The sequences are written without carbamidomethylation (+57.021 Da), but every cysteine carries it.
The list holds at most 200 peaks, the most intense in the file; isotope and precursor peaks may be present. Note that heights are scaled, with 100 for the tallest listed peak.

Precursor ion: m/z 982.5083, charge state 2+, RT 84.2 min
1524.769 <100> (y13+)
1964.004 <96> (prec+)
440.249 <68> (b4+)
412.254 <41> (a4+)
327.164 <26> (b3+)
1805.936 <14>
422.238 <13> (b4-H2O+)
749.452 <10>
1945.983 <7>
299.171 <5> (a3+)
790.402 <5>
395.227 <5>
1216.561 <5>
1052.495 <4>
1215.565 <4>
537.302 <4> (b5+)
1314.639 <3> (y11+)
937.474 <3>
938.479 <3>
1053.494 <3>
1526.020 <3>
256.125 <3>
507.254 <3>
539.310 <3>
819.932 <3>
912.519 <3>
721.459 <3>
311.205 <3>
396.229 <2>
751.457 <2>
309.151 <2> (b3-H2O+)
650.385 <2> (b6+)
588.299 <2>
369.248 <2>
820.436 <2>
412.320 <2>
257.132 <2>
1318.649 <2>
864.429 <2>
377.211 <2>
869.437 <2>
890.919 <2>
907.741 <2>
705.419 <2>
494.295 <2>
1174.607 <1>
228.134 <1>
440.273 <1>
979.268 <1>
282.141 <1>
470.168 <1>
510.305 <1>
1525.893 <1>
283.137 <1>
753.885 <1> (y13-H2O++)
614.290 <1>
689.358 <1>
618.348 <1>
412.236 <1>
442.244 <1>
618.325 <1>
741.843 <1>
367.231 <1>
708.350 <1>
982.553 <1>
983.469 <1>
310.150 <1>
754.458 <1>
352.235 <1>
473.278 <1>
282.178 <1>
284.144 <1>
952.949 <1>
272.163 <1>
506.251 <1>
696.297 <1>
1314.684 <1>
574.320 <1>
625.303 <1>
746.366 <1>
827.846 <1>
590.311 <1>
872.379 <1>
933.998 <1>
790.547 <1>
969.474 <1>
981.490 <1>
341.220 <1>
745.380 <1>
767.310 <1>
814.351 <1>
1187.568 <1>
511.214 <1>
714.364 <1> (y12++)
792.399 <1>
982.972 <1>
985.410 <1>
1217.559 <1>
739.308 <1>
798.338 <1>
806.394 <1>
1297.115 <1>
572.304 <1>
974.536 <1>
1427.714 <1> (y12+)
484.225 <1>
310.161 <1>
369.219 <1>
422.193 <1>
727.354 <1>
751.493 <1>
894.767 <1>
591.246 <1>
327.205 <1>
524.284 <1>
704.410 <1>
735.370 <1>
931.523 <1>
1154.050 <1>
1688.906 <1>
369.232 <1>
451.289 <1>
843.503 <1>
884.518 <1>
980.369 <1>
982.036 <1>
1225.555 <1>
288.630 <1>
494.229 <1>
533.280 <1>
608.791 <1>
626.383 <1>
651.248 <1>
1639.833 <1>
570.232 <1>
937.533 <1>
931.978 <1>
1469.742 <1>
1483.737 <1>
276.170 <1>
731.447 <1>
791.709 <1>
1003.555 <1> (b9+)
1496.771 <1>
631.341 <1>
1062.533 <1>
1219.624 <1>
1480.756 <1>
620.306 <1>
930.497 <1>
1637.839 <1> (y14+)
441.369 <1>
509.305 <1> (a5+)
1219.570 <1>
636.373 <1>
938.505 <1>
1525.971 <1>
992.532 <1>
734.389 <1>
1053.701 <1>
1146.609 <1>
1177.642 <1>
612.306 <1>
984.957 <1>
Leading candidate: QPTIPIQQPENNDTLQK (0.75); none of these (0.25)
Precursor neutral mass: 1963.002 Da

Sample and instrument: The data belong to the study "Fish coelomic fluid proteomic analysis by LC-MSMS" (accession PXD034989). Whole fluids stacked on NuPAGE gel and in-gel trypsin digested; HPLC fractions digested in solution. nanoLC on Aurora C18 column with 120 min (fluids) or 40 min (fractions) gradient, timsTOF Pro PASEF DDA. enzyme=trypsin. Which instrument? timsTOF Pro.